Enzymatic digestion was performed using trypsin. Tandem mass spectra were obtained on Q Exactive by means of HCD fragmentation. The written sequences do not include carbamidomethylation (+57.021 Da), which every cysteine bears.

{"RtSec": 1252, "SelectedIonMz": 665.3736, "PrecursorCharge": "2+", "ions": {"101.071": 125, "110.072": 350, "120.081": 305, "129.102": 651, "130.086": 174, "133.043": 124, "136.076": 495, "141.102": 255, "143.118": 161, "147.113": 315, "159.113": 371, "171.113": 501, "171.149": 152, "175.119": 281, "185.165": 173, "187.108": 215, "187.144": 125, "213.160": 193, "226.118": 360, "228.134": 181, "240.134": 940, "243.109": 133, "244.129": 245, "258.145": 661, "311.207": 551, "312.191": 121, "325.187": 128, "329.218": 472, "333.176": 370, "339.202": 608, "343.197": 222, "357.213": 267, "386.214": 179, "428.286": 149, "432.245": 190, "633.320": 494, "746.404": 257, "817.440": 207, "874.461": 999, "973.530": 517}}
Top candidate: LGSVVGAISNVGEK, probability 0.99
Modifications: none
Theoretical neutral mass: 1328.7300 Da
Observed mass: 1328.733 Da
Residues whose order the peaks leave open: L1-G2, S9-N10, G12-E13
Explained peaks: 147.113 y1 | 333.176 y3 | 432.245 y4 | 633.320 y6 | 746.404 y7 | 817.440 y8 | 874.461 y9 | 973.530 y10 | 171.113 b2 | 258.145 b3 | 357.213 b4 | 129.102 y1-18 | 130.086 y1-17 | 240.134 b3-18 | 339.202 b4-18 | 143.118 a2 | 329.218 a4 | 159.113 int SV-28 | 187.108 int SV | 226.118 int GSV-18 | 228.134 int VGA | 244.129 int GSV | 343.197 int GSVV